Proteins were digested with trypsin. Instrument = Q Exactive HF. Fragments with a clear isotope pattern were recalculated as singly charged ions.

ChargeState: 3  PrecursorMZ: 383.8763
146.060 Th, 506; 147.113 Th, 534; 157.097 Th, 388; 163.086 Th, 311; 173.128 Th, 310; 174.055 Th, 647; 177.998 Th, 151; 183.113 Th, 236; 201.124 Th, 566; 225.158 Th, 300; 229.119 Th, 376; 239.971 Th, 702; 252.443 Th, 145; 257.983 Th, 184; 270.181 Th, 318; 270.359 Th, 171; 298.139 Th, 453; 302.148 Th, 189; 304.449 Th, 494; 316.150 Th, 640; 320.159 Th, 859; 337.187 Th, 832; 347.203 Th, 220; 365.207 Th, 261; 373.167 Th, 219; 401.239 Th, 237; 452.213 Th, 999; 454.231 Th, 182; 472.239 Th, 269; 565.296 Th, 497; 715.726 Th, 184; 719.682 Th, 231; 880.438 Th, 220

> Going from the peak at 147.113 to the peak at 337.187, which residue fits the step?
The gap amounts to 190.074; the matching residue is tryptophan (W) with oxidation to kynurenine at residue mass 190.074.

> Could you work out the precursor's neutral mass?
Neutral mass = 3 × (m/z − 1.00728) = 1148.607 Da.

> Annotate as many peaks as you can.
147.113 -> y(1) +K, 337.187 -> y(2) +W(+3.99), 452.213 -> y(3) +D, 565.296 -> y(4) +L, 880.438 -> y(7) +SDI, 157.097 -> b(2) +GV, 270.181 -> b(3) +I, 472.239 -> b(5) +SD, 320.159 -> y(2)-NH3, 454.231 -> b(5)-H2O, 298.139 -> internal ISD-H2O, 316.150 -> internal ISD

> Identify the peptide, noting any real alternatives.
GVISDILDW(+3.99)K
Posterior probability: 0.90

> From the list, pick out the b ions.
b2, b3 and b5.